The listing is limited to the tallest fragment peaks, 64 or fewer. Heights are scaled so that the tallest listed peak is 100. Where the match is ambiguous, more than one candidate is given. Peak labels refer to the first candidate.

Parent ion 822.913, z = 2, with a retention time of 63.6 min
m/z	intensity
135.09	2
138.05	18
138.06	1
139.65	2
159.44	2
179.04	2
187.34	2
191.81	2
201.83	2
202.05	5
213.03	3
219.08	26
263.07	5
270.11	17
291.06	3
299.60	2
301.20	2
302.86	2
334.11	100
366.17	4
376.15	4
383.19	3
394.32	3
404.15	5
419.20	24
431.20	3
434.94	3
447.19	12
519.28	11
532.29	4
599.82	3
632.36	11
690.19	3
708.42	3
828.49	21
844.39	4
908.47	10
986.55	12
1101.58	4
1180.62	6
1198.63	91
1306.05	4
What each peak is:
519.28,y5
632.36,y6
828.49,y8
986.55,y10
1101.58,y11
1198.63,y12
599.82,y12++
219.08,b2
334.11,b3
447.19,b4
1180.62,y12-H2O
270.11,b3-CH4SO
383.19,b4-CH4SO
419.20,a4
263.07,internal M(+15.99)D
376.15,internal M(+15.99)DL
Proposed sequence: AM(+15.99)DLPDGTPVILDGSK
Estimated probability: 0.99

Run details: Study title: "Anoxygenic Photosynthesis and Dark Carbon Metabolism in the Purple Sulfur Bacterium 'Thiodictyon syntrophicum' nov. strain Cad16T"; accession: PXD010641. Organism: Candidatus Thiodictyon syntrophicum str. Cad16. The proteins were cleaved with trypsin. These are HCD spectra acquired on Q Exactive.